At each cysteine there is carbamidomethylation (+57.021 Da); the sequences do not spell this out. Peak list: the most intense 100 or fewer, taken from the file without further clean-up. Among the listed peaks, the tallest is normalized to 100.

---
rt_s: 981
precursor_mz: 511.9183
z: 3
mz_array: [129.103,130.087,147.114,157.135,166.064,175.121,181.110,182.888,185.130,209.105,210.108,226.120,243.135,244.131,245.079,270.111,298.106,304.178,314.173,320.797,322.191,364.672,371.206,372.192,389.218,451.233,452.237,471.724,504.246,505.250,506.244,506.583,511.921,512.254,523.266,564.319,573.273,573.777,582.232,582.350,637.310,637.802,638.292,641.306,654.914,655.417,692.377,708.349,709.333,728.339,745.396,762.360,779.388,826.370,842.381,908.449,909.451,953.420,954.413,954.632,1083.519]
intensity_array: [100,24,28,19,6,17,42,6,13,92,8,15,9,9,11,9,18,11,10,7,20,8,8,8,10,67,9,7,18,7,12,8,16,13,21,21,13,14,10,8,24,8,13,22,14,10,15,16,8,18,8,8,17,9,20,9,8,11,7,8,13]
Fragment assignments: 147.114 y1 | 389.218 y3 | 504.246 y4 | 641.306 y5 | 728.339 y6 | 364.672 y6^2 | 842.381 y7 | 1083.519 y9 | 209.105 b2 | 322.191 b3 | 451.233 b4 | 226.120 b4^2 | 564.319 b5 | 692.377 b6 | 573.273 b10^2 | 637.310 b11^2 | 129.103 y1-18 | 130.087 y1-17 | 244.131 y2-17 | 371.206 y3-18 | 372.192 y3-17 | 953.420 y8-17 | 304.178 b3-18 | 181.110 a2 | 506.244 parent-17^3 | 511.921 parent^3 | 157.135 internal AI-28 | 185.130 internal AI | 243.135 internal IE | 314.173 internal AIE | 210.108 b2 13C | 452.237 b4 13C | 505.250 y4 13C | 506.583 parent-17^3 13C | 512.254 parent^3 13C | 573.777 b10^2 13C
Call: HAIELQNSHDQNK, probability 99%
Modified residues: none; Formula: C63H100N22O23; Monoisotopic mass: 1532.7332 Da; Share of listed intensity explained: 74%; Bond coverage: 11 of 12; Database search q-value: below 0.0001; Precursor neutral mass: 1532.733 Da; Residues the ladder does not order: H1-A2

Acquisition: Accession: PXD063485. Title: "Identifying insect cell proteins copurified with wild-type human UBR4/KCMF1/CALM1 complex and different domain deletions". The sample was taken from Trichoplusia ni. Sample details: strain: High Five cells; material: purified recombinant human UBR4/KCMF1/CALM1 complex with copurified insect proteins; extract: HisTrap affinity and size-exclusion purification. The peptides come from proteins digested with trypsin. Acquired on Orbitrap Exploris 480 with HCD.